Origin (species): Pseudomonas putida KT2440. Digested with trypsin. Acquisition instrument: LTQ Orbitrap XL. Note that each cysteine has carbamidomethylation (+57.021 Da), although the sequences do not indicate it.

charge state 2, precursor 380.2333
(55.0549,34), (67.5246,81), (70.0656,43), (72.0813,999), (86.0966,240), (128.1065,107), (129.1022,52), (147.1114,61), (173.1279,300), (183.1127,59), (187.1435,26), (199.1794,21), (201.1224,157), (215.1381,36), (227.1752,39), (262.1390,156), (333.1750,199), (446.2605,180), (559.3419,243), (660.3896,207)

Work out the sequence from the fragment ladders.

Converting the precursor at m/z 380.2333 (2+) to neutral mass gives 758.452 Da.

y ladder, starting at 19.018 for water plus a proton, read from the C-terminus:
y1 147.1114: +128.0936 = K
y2 262.1390: +115.0276 = D
y3 333.1750: +71.0360 = A
y4 446.2605: +113.0855 = L/I
y5 559.3419: +113.0814 = L/I
y6 660.3896: +101.0477 = T
MH+ - last y ion: 99.07 = V

Peptide match VTLLADK; calc. mass 758.454 Da. The mass differences alone cannot distinguish L from I.

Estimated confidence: 0.99
Fragment matches:
y1 +K 147.11
y2 +D 262.14
y3 +A 333.18
y4 +L 446.26
y5 +L 559.34
y6 +T 660.39
b2 +VT 201.12
y1-H2O 129.10
b2-H2O 183.11
a2 173.13
internal TL-CO 187.14
internal LL-CO 199.18
internal TL 215.14
internal LL 227.18
V immonium 72.08
L/I immonium 86.10